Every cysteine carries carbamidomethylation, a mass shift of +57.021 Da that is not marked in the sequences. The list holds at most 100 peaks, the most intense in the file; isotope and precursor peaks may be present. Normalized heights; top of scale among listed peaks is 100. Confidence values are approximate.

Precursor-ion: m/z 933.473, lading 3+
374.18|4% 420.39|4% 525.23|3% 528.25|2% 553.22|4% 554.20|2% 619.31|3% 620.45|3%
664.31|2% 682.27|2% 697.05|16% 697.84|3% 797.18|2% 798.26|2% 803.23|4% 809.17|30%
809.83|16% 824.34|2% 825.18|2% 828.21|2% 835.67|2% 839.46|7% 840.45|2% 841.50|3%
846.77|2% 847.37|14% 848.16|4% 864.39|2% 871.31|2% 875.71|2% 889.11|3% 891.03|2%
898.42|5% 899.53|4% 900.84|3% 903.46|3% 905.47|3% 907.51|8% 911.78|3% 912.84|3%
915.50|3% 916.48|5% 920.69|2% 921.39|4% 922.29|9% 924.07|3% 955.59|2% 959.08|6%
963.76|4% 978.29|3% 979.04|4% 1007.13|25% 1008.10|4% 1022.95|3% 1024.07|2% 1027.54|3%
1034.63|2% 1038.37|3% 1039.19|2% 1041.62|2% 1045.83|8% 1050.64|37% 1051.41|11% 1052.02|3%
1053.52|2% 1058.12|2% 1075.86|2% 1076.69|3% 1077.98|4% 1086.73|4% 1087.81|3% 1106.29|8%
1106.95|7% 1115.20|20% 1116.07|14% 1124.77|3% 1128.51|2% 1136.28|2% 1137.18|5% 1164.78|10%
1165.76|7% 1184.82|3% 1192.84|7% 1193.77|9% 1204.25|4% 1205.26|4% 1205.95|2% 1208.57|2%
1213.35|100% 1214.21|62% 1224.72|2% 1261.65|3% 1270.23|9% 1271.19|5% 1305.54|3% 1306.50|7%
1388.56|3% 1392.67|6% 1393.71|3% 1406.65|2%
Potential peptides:
1) STANPVESGDFTSIPLEVDPEQPIKK: 99%
Bond coverage: 9 of 25; From protein: Uncharacterized protein (CGI_10005850, K1PNX4); Organism: Magallana gigas; Precursor neutral mass: 2797.397 Da; Residues whose order the peaks leave open: S1-A3, G9-I14, P15-E17, V18-D19, P20-K26
Peak labels: 374.18 b4; 697.05 y12++; 809.17 b16++ or y22+++; 839.46 y7; 840.45 y7 isotope; 847.37 y15++ or y23+++; 1007.13 y18++; 1050.64 y19++; 1053.52 y9; 1115.20 y20++; 1164.78 y21++; 1213.35 y22++; 1270.23 y23++; 1406.65 b14

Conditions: The sample was obtained from Magallana gigas. Sample conditions: material: gill mitochondria; extract: phosphoprotein-enriched mitochondrial proteins. The enzyme used for digestion was trypsin. Low-resolution MS/MS; allow 0.5 m/z on fragment masses.